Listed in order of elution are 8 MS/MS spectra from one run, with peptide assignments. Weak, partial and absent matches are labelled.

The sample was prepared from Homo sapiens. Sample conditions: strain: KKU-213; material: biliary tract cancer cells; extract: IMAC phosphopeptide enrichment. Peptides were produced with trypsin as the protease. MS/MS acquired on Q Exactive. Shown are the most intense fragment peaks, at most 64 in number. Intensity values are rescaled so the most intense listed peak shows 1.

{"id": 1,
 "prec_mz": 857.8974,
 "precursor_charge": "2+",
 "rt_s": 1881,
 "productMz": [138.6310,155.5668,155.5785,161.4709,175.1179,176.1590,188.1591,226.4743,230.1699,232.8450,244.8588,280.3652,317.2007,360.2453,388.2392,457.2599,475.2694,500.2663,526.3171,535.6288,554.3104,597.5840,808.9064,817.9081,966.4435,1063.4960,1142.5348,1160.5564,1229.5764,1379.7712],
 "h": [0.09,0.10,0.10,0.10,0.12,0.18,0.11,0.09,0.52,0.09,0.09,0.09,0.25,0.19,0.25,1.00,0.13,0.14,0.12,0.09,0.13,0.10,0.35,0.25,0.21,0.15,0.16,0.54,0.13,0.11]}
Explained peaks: 175.12 (y1+); 230.17 (cleaved tag); 317.20 (b1+); 360.25 (a2+); 388.24 (b2+); 457.26 (b3-H3PO4+); 554.31 (b4-H3PO4+); 808.91 (parent-H3PO4++); 966.44 (y10+); 1063.50 (y11+); 1142.53 (y12-H2O+); 1160.56 (y12+); 1229.58 (y13-H3PO4+)
Call: (tmt)-SAS(ph)PPPATSSSSSSR (90%)
Monoisotopic mass: 1713.7774 Da
Precursor mass error: +1.7 ppm
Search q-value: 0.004
Source protein: Splicing factor, arginine/serine-rich 19 (SCAF1, Q9H7N4)
Location: 612-626
Stretches of unproven order: P6-S14

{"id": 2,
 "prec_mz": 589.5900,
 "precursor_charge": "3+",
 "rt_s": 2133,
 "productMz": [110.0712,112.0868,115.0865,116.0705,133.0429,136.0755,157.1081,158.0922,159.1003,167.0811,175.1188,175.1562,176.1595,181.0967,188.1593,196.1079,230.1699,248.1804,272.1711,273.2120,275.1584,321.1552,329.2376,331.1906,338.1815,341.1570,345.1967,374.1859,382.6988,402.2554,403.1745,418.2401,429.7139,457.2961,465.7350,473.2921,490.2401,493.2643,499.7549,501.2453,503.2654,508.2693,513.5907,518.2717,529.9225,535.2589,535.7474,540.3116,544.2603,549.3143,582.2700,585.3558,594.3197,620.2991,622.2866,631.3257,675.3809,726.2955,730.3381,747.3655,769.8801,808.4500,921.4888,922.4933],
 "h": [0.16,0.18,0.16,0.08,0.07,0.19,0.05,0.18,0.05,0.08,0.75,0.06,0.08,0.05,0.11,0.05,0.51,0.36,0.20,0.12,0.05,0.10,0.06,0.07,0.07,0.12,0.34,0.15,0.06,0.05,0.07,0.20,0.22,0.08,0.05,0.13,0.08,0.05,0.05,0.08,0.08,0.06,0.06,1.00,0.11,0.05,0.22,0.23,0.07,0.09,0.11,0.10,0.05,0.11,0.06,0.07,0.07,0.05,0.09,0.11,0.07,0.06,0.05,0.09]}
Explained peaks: 112.09 (immonium R-NH3); 136.08 (immonium Y); 157.11 (y1-H2O+); 158.09 (y1-NH3+); 175.12 (y1+); 230.17 (cleaved tag); 321.16 (y2-NH3+); 338.18 (y2+); 345.20 (b1+); 374.19 (b4++); 403.17 (MRD internal); 518.27 (y4-CH4SO+); 544.26 (b7-H3PO4++); 582.27 (y4+); 730.34 (b4-NH3+); 747.37 (b4+)
Call: (tmt)-DMRDS(ph)RDPM(ox)YR (99%)
Monoisotopic mass: 1765.7480 Da
Precursor mass error: +0.1 ppm
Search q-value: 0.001
Source protein: Nuclear receptor coactivator 5 (NCOA5, Q9HCD5)
Location: 112-122
Stretches of unproven order: M2-D4, S5-D7, P8-M9

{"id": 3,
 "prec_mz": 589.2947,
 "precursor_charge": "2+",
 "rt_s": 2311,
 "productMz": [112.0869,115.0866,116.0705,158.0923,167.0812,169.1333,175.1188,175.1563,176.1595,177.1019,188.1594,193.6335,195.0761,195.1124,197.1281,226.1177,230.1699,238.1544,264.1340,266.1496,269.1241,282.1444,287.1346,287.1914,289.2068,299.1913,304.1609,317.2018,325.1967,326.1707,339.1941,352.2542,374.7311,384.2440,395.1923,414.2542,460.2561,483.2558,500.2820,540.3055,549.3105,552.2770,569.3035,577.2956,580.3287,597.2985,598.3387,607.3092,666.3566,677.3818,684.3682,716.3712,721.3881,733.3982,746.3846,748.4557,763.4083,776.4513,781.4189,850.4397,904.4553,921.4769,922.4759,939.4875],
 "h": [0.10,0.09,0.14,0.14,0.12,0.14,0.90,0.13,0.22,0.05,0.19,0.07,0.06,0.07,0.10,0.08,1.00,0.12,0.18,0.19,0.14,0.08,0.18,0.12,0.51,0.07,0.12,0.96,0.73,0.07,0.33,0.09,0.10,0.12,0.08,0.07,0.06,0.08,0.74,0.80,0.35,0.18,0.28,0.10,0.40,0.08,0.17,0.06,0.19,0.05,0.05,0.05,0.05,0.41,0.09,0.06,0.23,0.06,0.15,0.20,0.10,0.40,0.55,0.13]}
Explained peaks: 112.09 (immonium R-NH3); 158.09 (y1-NH3+); 169.13 (PV-CO internal); 175.12 (y1+); 195.11 (PP internal); 197.13 (PV internal); 230.17 (cleaved tag); 287.13 (y2-NH3+); 289.21 (a1+); 304.16 (y2+); 317.20 (b1+); 326.17 (PVE internal); 414.25 (b2+); 483.26 (y4-NH3+); 500.28 (y4+); 540.31 (parent-H3PO4++); 569.30 (y5-H3PO4+); 580.33 (b4-H3PO4+); 666.36 (y6-H3PO4+); 677.38 (b5-H3PO4+); 763.41 (y7-H3PO4+); 776.45 (b6-H3PO4+)
Call: (tmt)-SPPS(ph)PVER (99%)
Monoisotopic mass: 1176.5743 Da
Precursor mass error: +0.5 ppm
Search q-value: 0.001
Source protein: A-kinase anchor protein 12 (AKAP12, Q02952)
Location: 1328-1335
Stretches of unproven order: P3-S4, P5-V6

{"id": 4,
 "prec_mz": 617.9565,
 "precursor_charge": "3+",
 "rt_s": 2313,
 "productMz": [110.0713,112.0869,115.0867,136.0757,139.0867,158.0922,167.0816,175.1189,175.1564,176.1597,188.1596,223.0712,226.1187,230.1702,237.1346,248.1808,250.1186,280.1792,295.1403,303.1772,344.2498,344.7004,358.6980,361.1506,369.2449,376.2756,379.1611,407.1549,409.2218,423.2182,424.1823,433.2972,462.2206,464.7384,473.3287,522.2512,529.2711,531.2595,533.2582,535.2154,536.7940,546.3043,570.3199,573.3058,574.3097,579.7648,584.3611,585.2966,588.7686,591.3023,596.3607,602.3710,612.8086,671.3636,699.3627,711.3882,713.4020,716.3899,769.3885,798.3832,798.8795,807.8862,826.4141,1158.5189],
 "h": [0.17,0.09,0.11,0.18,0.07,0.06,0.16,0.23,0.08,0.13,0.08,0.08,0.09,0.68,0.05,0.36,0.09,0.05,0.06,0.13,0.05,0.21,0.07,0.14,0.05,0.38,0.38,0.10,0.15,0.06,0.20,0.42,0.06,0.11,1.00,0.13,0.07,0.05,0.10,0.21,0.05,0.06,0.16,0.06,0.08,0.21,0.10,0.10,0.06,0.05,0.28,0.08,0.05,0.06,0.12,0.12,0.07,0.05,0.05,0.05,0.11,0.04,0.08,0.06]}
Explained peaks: 112.09 (immonium R-NH3); 136.08 (immonium Y); 230.17 (cleaved tag); 358.70 (b4++); 376.28 (y1+); 423.22 (b5++); 433.30 (y2+); 464.74 (b6-H3PO4++); 522.25 (b7-H3PO4++); 570.32 (b3-NH3+); 579.76 (b8-H3PO4++); 585.30 (parent-H3PO4+++); 596.36 (y3+); 699.36 (b4-NH3+); 711.39 (y4+); 716.39 (b4+); 826.41 (y5+); 1158.52 (b8-H3PO4+)
Call: (tmt)-RSNEET(ph)DDYGK(tmt) (99%)
Monoisotopic mass: 1850.8453 Da
Precursor mass error: +1.3 ppm
Source protein: Cyclin-dependent kinase 12 (CDK12, Q9NYV4)
Location: 153-163
Stretches of unproven order: R1-E4

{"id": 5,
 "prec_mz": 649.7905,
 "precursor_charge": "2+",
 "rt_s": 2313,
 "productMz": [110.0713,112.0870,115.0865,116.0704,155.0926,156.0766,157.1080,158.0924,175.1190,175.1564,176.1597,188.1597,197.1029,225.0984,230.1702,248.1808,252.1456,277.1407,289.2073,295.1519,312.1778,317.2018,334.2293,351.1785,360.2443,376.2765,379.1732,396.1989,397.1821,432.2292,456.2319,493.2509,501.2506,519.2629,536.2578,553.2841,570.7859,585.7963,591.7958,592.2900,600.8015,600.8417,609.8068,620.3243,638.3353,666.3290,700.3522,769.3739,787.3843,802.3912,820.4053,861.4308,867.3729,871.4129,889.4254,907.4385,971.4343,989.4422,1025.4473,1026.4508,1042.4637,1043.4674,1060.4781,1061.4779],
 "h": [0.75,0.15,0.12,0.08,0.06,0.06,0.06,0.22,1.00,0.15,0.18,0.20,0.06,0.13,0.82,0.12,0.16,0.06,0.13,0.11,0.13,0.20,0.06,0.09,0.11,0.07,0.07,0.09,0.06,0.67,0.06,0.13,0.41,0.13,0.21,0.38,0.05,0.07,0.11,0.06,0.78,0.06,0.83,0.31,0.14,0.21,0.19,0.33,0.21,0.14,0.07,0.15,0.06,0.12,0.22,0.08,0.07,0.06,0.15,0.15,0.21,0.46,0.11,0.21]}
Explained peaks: 110.07 (immonium H); 112.09 (immonium R-NH3); 157.11 (y1-H2O+); 158.09 (y1-NH3+); 175.12 (y1+); 197.10 (SH-CO internal); 225.10 (SH internal); 230.17 (cleaved tag); 289.21 (a1+); 295.15 (y2-NH3+); 312.18 (y2+); 317.20 (b1+); 379.17 (PGSH internal); 432.23 (b2+); 456.23 (y4+); 501.25 (b3-H3PO4+); 536.26 (y5-NH3+); 553.28 (y5+); 600.80 (parent-H3PO4++); 700.35 (y6+); 769.37 (y7-H3PO4+); 802.39 (b6-H3PO4+); 889.43 (b7-H3PO4+)
Call: (tmt)-SDS(ph)FPGSHR (99%)
Monoisotopic mass: 1297.5655 Da
Precursor mass error: +0.7 ppm
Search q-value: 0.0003
Source protein: Rho guanine nucleotide exchange factor 5 (ARHGEF5, Q12774)
Location: 604-612
Stretches of unproven order: G6-S7

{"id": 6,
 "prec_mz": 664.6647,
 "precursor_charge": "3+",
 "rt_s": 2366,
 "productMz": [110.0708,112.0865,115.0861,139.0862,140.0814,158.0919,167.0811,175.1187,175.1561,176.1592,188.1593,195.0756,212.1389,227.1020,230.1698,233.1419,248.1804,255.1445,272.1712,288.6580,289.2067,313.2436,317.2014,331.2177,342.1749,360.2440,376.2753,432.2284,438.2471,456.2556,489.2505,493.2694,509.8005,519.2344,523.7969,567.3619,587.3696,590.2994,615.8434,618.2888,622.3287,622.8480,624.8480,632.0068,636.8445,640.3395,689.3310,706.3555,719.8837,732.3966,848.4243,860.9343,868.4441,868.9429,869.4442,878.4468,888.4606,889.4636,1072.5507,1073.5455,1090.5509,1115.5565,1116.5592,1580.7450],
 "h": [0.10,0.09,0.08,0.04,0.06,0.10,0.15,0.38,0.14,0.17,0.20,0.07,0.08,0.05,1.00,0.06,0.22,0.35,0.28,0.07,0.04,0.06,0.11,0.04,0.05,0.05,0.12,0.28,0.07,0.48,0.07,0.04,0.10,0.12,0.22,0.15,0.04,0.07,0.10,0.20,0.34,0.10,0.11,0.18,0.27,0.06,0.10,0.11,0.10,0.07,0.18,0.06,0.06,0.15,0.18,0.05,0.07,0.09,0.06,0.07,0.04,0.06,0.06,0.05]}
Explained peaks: 112.09 (immonium R-NH3); 158.09 (y1-NH3+); 175.12 (y1+); 227.10 (PE internal); 230.17 (cleaved tag); 255.14 (y2-NH3+); 272.17 (y2+); 289.21 (a1+); 317.20 (b1+); 342.17 (y3-NH3+); 432.23 (b2+); 438.25 (y4-H2O+); 456.26 (y4+); 489.25 (b3+); 523.80 (b6++); 590.30 (a4+); 618.29 (b4+); 622.33 (y6-H3PO4+); 632.01 (parent-H3PO4+++); 636.84 (b8++); 689.33 (b5+); 719.88 (b10-H3PO4++); 848.42 (y8-H3PO4+)
Call: (tmt)-SDGEAK(tmt)PEPS(ph)PSPR (99%)
Monoisotopic mass: 1990.9767 Da
Precursor mass error: -2.2 ppm
Source protein: DNA (cytosine-5)-methyltransferase 1 (DNMT1, P26358)
Location: 143-156
Stretches of unproven order: P7-E8, P9-S10, P11-S12

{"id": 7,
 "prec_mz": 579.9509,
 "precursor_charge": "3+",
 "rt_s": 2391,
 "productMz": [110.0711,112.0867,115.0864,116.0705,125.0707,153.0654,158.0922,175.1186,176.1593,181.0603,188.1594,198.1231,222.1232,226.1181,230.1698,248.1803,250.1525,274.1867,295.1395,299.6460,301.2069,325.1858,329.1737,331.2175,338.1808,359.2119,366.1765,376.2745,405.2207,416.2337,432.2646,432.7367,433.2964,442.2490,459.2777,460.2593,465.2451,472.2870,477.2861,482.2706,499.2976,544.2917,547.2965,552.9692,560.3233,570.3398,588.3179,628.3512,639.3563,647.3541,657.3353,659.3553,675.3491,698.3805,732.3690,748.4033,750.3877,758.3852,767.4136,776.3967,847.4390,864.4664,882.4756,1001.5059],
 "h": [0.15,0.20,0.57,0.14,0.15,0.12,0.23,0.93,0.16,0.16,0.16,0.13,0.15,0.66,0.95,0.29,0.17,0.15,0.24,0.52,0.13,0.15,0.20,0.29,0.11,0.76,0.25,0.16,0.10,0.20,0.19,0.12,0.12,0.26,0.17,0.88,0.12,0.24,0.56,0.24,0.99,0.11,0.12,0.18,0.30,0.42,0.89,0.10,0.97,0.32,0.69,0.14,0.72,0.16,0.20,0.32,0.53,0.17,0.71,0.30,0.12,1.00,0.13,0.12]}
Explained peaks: 112.09 (immonium R-NH3); 158.09 (y1-NH3+); 175.12 (y1+); 198.12 (PQ-CO internal); 226.12 (PQ internal); 230.17 (cleaved tag); 250.15 (y4++); 274.19 (y2+); 325.19 (PQV internal); 331.22 (a1+); 359.21 (b1+); 432.26 (a2+); 432.74 (y8-H3PO4++); 442.25 (b2-H2O+); 460.26 (b2+); 482.27 (y4-NH3+); 499.30 (y4+); 560.32 (a3+); 570.34 (y5+); 588.32 (b3+); 639.36 (y6-H3PO4+); 647.35 (a4+); 657.34 (b4-H2O+); 675.35 (b4+); 748.40 (a5+); 758.39 (b5-H2O+); 767.41 (y7-H3PO4+); 776.40 (b5+); 864.47 (y8-H3PO4+); 1001.51 (b7+)
Call: (tmt)-ETQSTPQS(ph)APQVR (99%)
Monoisotopic mass: 1736.8297 Da
Precursor mass error: +0.7 ppm
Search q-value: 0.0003
Source protein: Ras GTPase-activating protein nGAP (RASAL2, Q9UJF2)
Location: 751-763
Stretches of unproven order: P6-Q7, P10-Q11

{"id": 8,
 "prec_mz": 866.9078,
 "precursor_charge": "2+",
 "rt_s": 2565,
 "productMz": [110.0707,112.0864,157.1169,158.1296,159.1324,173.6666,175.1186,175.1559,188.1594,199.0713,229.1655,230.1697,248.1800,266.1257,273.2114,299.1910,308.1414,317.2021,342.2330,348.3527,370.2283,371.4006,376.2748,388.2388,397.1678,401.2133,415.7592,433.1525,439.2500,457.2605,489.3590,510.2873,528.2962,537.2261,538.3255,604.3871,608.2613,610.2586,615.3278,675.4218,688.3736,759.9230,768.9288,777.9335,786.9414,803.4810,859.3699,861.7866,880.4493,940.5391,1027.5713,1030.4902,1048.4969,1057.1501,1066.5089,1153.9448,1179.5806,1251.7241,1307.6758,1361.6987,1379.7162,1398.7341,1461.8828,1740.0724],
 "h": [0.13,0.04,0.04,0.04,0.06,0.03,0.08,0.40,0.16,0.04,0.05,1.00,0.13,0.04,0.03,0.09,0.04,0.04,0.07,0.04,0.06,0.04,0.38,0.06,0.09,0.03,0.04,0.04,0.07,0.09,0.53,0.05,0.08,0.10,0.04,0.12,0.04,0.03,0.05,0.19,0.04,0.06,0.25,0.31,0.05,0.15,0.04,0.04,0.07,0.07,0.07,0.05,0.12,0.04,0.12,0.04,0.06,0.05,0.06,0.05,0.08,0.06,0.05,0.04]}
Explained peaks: 110.07 (immonium H); 230.17 (cleaved tag); 370.23 (b2-H3PO4+); 376.27 (y1+); 397.17 (b1+); 457.26 (b3-H3PO4+); 489.36 (y2+); 528.30 (b4-H3PO4+); 537.23 (b3-H2O+); 604.39 (y3+); 608.26 (b4-H2O+); 675.42 (y4+); 803.48 (y5+); 940.54 (y6+)
Call: (tmt)-S(ph)ASAS(ph)HQADIK(tmt) (55%); or (tmt)-S(ph)AS(ph)ASHQADIK(tmt) (30%); or (tmt)-SAS(ph)AS(ph)HQADIK(tmt) (10%)
Source protein: Delta(14)-sterol reductase LBR (LBR, Q14739)
Location: 97-107